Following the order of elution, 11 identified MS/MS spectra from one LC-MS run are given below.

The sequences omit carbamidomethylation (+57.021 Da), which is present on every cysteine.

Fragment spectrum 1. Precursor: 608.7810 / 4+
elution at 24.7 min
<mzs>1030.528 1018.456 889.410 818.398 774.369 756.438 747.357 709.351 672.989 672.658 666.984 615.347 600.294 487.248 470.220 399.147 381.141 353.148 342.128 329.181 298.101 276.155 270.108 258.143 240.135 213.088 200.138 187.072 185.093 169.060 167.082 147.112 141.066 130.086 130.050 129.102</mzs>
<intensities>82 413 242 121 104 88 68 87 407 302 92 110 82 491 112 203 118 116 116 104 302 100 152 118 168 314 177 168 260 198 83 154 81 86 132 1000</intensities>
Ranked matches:
- EGETPDEKESGDKSEAQKPNEK - 90%
Modifications: none
Elemental formula: C98H158N28O44
Explained intensity: 58%
Bond coverage: 8 of 21
Stretches of unproven order: E1-G2, E3-T4, P5-E9, S10-K13, S14-Q17, P19-N20
Annotation:
129.102 → y1-H2O
130.086 → y1-NH3
147.112 → y1
169.060 → b2-H2O
187.072 → b2
258.143 → y2-H2O
276.155 → y2
298.101 → b3-H2O
342.128 → int. PDE
399.147 → b4-H2O
470.220 → y4-NH3
487.248 → y4
615.347 → y5
672.658 → y18^3
672.989 → y18^3+i
709.351 → y13^2
1030.528 → y9

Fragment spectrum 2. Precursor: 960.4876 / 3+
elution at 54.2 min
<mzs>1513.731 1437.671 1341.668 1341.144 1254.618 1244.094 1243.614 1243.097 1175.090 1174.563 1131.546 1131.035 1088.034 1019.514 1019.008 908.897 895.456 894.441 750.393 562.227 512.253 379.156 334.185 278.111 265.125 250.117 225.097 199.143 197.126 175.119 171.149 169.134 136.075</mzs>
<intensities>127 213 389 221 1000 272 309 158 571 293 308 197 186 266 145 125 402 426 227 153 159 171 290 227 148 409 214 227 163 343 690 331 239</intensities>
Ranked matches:
- VVPVHSSHSAPIRPSYSAQEGLGGYQR - 90%
Modifications: none
Elemental formula: C126H195N39O39
Explained intensity: 44%
Bond coverage: 7 of 26
Stretches of unproven order: P3-V4, S7-H8, S9-E20, G21-Q26
Annotation:
136.075 → imm. Y
171.149 → a2
175.119 → y1
199.143 → b2
278.111 → int. GGY
334.185 → int. PVH
750.393 → y7
894.441 → y25^3
1019.008 → y19^2
1019.514 → y19^2+i
1131.035 → y21^2
1131.546 → y21^2+i
1174.563 → y22^2
1243.097 → y23^2
1341.144 → y25^2

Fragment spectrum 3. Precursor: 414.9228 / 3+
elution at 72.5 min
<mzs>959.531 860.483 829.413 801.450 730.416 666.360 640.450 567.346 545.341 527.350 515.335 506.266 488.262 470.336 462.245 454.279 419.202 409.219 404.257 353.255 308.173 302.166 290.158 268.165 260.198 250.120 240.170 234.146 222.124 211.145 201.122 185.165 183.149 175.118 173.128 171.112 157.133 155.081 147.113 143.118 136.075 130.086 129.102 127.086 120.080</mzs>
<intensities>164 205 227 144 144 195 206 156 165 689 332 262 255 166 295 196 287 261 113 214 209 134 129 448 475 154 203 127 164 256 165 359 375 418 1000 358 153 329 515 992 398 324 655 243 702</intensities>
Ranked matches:
- AVHTPPLGPILK - 99%
Modifications: none
Elemental formula: C59H99N15O14
Explained intensity: 44%
Bond coverage: 9 of 11
Stretches of unproven order: A1-V2, P9-I10
Annotation:
129.102 → y1-H2O
130.086 → y1-NH3
143.118 → a2
147.113 → y1
171.112 → b2
260.198 → y2
268.165 → int. PLG
290.158 → b3-H2O
302.166 → b6^2
308.173 → b3
409.219 → b4
470.336 → y4
488.262 → b5-H2O
506.266 → b5
527.350 → y5
640.450 → y6

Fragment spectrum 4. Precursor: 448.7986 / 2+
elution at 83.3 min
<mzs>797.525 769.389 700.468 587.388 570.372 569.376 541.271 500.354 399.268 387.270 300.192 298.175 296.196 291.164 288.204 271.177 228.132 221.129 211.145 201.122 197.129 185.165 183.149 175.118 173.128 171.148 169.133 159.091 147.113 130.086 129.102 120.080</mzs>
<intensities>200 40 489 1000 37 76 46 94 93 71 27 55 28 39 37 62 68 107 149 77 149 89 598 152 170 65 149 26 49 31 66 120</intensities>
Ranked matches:
- VPISLVLR - 99%
Modifications: none
Elemental formula: C42H77N11O10
Explained intensity: 82%
Bond coverage: 7 of 7
Stretches of unproven order: none
Annotation:
169.133 → a2
173.128 → int. IS-CO
175.118 → y1
183.149 → int. PI-CO
197.129 → b2
201.122 → int. IS
211.145 → int. PI
271.177 → y2-NH3
288.204 → y2
298.175 → int. PIS
300.192 → int. SLV
387.270 → y3
399.268 → y7^2
500.354 → y4
569.376 → y5-H2O
587.388 → y5
700.468 → y6
797.525 → y7

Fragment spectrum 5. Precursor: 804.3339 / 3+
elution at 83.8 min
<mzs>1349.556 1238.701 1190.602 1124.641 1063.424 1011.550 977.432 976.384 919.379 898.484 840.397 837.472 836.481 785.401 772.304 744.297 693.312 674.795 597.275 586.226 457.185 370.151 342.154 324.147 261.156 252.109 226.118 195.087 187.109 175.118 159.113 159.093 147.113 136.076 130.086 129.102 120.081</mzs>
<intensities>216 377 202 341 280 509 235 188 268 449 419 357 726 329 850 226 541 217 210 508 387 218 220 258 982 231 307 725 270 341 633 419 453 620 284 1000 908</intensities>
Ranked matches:
- HGFDEWFGSPNCHFGPYDNK - 99%
Modifications: only the fixed ones
Elemental formula: C110H139N29O32S
Explained intensity: 62%
Bond coverage: 13 of 19
Stretches of unproven order: H1-G2, P10-C12, G15-D18
Annotation:
120.081 → imm. F
129.102 → y1-H2O
130.086 → y1-NH3
136.076 → imm. Y
147.113 → y1
159.093 → imm. W
195.087 → b2
261.156 → y2
324.147 → b3-H2O
342.154 → b3
457.185 → b4
586.226 → b5
674.795 → y11^2
693.312 → y6
772.304 → b6
840.397 → y7
919.379 → b7
976.384 → b8
977.432 → y8
1063.424 → b9

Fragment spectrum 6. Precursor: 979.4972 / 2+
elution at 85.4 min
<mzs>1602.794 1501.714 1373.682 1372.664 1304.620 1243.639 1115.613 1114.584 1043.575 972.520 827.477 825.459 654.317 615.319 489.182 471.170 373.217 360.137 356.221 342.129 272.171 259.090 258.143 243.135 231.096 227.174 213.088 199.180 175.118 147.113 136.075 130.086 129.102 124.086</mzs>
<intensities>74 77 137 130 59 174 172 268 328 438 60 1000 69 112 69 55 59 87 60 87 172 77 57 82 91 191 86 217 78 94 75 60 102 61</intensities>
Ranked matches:
- LLETEEEAAFPLGNATPR - 99%
Modifications: none
Elemental formula: C86H136N22O30
Explained intensity: 80%
Bond coverage: 13 of 17
Stretches of unproven order: P11-L12, G13-A15
Annotation:
175.118 → y1
199.180 → a2
213.088 → int. ET-H2O
227.174 → b2
231.096 → int. ET
243.135 → int. LE
259.090 → int. EE
272.171 → y2
342.129 → int. ETE-H2O
356.221 → b3
360.137 → int. ETE
373.217 → y3
489.182 → int. ETEE
615.319 → y6
825.459 → y8
972.520 → y9
1043.575 → y10
1114.584 → y11
1243.639 → y12
1372.664 → y13
1501.714 → y14
1602.794 → y15

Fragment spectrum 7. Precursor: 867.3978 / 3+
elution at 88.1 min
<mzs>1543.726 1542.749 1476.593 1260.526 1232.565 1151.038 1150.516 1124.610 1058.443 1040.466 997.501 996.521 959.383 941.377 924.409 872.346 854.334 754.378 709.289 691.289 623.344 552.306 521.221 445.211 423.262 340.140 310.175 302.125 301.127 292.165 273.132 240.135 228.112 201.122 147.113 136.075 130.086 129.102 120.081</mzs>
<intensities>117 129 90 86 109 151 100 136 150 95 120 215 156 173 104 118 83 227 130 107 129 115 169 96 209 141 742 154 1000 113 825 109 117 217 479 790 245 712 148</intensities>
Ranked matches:
- HYGYTSYSVSDSEKEIMAEIYK - 99%
Modifications: none
Elemental formula: C116H170N26O40S
Explained intensity: 85%
Bond coverage: 15 of 21
Stretches of unproven order: H1-Y2, G3-Y4, T5-S6, S10-D11, S12-E13, E15-I16
Annotation:
129.102 → y1-H2O
130.086 → y1-NH3
136.075 → imm. Y
147.113 → y1
273.132 → a2
292.165 → y2-H2O
301.127 → b2
310.175 → y2
340.140 → b3-H2O
423.262 → y3
445.211 → int. EIMA
521.221 → b4
552.306 → y4
623.344 → y5
691.289 → b6-H2O
709.289 → b6
754.378 → y6
854.334 → b7-H2O
872.346 → b7
941.377 → b8-H2O
959.383 → b8
996.521 → y8
1040.466 → b9-H2O
1058.443 → b9
1124.610 → y9
1150.516 → y20^2
1260.526 → b11
1476.593 → b13
1542.749 → y13

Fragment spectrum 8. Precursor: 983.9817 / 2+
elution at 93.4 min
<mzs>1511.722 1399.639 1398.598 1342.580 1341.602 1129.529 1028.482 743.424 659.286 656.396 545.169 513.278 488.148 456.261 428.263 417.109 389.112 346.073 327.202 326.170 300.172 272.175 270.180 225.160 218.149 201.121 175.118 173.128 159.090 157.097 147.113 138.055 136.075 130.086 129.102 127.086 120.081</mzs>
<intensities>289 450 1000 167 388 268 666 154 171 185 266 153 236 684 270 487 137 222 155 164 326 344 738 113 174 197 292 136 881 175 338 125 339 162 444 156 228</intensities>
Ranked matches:
- GVLWIGPDTPGYTMASSSK - 90%
Modifications: none
Elemental formula: C88H135N21O28S
Explained intensity: 63%
Bond coverage: 8 of 18
Stretches of unproven order: G1-V2, P7-D8, P10-S18
Annotation:
129.102 → a2
130.086 → y1-NH3
136.075 → imm. Y
147.113 → y1
157.097 → b2
159.090 → imm. W
270.180 → b3
272.175 → int. LW-CO
300.172 → int. LW
428.263 → a4
456.261 → b4
1028.482 → y10
1129.529 → y11
1341.602 → y13
1398.598 → y14
1511.722 → y15

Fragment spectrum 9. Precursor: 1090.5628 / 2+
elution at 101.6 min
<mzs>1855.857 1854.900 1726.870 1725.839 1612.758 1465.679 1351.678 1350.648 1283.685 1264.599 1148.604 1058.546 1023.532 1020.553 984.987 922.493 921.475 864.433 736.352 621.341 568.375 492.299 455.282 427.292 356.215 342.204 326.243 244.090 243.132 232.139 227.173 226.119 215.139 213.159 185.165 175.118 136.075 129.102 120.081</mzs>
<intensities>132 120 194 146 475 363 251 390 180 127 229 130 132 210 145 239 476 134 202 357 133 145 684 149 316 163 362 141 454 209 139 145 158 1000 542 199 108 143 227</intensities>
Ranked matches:
- VIIELFDSDQVGKDEFLGR - 99%
Modifications: none
Elemental formula: C98H154N24O32
Explained intensity: 78%
Bond coverage: 14 of 18
Stretches of unproven order: V1-I2, S8-D9, G12-K13, F16-L17
Annotation:
120.081 → imm. F
175.118 → y1
185.165 → a2
213.159 → b2
215.139 → int. IE-CO
227.173 → int. II
232.139 → y2
243.132 → int. IE
244.090 → int. DQ
326.243 → b3
356.215 → int. IIE
427.292 → a4
455.282 → b4
492.299 → y4
568.375 → b5
621.341 → y5
736.352 → y6
921.475 → y8
1020.553 → y9
1148.604 → y10
1350.648 → y12
1465.679 → y13
1612.758 → y14
1725.839 → y15
1854.900 → y16

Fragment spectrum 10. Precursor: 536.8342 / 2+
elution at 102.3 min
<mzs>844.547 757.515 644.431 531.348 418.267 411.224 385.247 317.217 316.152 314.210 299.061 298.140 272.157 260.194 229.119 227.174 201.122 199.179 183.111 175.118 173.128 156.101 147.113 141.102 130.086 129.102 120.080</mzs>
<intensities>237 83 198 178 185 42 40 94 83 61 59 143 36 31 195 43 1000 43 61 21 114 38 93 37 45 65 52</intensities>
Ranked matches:
- DLSLIITGLK - 99%
Modifications: none
Elemental formula: C49H89N11O15
Explained intensity: 87%
Bond coverage: 8 of 9
Stretches of unproven order: D1-L2
Annotation:
129.102 → y1-H2O
130.086 → y1-NH3
147.113 → y1
199.179 → int. LI-CO
201.122 → a2
227.174 → int. LI
229.119 → b2
260.194 → y2
272.157 → int. ITG
298.140 → b3-H2O
314.210 → y6-NH3^2
316.152 → b3
317.217 → y3
411.224 → b4-H2O
418.267 → y4
531.348 → y5
644.431 → y6
757.515 → y7
844.547 → y8

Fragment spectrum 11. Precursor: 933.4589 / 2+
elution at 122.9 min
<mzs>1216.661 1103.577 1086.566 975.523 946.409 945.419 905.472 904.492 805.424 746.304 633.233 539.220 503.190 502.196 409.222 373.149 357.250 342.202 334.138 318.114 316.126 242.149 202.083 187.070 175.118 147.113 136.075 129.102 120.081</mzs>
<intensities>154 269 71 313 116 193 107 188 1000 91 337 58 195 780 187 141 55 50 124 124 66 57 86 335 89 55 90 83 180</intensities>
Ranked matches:
- QGFGEMLQAVPLADSFR - 90%
Modifications: none
Elemental formula: C83H128N22O25S
Explained intensity: 84%
Bond coverage: 7 of 16
Stretches of unproven order: Q1-M6, P11-D14, S15-F16
Annotation:
120.081 → imm. F
175.118 → y1
187.070 → int. GE
242.149 → int. LQ
316.126 → b3-NH3
318.114 → int. GEM
334.138 → int. FGE
373.149 → b4-NH3
409.222 → y3
502.196 → b5-NH3
633.233 → b6-NH3
746.304 → b7-NH3
805.424 → y7
904.492 → y8
945.419 → b9-NH3
975.523 → y9
1086.566 → y10-NH3
1103.577 → y10
1216.661 → y11

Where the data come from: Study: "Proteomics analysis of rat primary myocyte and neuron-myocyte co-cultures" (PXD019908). Species sampled: Rattus norvegicus. The study asks how sympathetic neurons affect cardiomyocyte network dynamics and conduction, using neonatal rat cardiomyocyte monocultures and sympathetic stellate neuron–cardiomyocyte co-cultures. Label-free proteomics compared co-cultures with myocyte monocultures. Only the co-culture runs are in this set. Digestion: trypsin. Note that the instrument was Q Exactive.